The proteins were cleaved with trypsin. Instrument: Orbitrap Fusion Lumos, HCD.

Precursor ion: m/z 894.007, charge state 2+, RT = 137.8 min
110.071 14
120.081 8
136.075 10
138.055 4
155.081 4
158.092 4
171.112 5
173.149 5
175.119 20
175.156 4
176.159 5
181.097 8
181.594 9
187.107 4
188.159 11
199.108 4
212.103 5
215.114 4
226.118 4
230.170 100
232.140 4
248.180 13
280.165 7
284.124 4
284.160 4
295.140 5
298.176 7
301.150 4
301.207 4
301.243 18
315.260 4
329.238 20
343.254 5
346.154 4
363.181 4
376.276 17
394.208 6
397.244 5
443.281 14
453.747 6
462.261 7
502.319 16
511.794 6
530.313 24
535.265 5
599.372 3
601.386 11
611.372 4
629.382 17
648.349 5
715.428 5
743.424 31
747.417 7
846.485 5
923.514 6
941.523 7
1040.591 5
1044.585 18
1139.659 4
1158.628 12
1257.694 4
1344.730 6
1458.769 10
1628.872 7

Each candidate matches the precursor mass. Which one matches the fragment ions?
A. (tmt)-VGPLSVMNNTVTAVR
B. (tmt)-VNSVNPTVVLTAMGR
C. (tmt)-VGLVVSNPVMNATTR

Option B: (tmt)-VNSVNPTVVLTAMGR.

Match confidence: high, 99%
Annotated peaks: {"y1": 175.119, "y2": 232.140, "y3": 363.181, "y5": 535.265, "y6": 648.349, "y7": 747.417, "y8": 846.485, "y10": 1044.585, "y11": 1158.628, "y12": 1257.694, "y13": 1344.730, "y14": 1458.769, "b1": 329.238, "b2": 443.281, "b3": 530.313, "b4": 629.382, "b5": 743.424, "b7": 941.523, "b8": 1040.591, "b9": 1139.659, "y1-NH3": 158.092, "y2-NH3": 215.114, "y3-NH3": 346.154, "b4-H2O": 611.372, "b7-H2O": 923.514, "a1": 301.243, "a3": 502.319, "a4": 601.386, "a5": 715.428, "internal PT-CO": 171.112, "internal PT-H2O": 181.097, "internal SV": 187.107, "internal PT": 199.108, "internal NP": 212.103, "internal PTV-H2O": 280.165, "internal PTV": 298.176, "internal NSV": 301.150, "internal PTVV": 397.244, "tag ion": 230.170}